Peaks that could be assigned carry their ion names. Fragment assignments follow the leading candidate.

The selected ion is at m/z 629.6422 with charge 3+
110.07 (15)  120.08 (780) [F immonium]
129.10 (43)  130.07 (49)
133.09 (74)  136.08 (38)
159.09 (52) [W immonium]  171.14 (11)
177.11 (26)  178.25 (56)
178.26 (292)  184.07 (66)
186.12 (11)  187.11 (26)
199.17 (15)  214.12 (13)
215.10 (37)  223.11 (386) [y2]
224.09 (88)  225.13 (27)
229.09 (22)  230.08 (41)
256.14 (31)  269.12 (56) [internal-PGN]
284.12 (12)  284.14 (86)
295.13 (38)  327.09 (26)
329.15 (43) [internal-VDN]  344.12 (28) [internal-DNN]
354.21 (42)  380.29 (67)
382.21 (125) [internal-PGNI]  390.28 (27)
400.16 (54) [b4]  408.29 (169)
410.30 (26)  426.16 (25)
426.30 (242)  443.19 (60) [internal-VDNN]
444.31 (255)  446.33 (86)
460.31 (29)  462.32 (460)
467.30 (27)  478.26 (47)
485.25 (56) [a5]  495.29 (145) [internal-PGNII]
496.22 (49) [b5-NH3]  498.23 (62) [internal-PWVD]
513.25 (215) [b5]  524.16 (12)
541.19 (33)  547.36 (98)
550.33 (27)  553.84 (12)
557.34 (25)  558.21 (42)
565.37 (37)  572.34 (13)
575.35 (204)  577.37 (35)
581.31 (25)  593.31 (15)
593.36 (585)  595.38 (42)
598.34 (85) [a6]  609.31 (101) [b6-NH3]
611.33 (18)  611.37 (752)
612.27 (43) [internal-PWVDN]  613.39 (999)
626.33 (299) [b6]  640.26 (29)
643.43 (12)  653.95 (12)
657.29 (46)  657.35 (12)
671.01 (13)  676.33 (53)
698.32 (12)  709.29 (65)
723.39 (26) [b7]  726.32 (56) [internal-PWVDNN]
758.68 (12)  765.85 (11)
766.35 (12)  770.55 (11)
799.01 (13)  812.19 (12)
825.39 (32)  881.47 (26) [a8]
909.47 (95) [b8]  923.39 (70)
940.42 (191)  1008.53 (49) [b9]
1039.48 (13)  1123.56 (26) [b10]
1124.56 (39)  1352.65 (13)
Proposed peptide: MPGNIIPWVDNNVDVFG [99%]
PTMs: none
Chemical formula: C86H127N21O25S
Precursor error: +0.8 ppm
Matched intensity: 32%
Cleavages seen: 8 of 16
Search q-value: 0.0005
Source protein: Neuronal pentraxin-2 (NPTX2, P47972)
Residues: 398-414
Order not shown by the fragments: M1-N4, N11-V15, F16-G17

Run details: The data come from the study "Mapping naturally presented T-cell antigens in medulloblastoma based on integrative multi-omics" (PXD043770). organism=Homo sapiens. Undigested sample; no protease applied. Peptides were fragmented with HCD and the spectra were recorded on Orbitrap Fusion Lumos.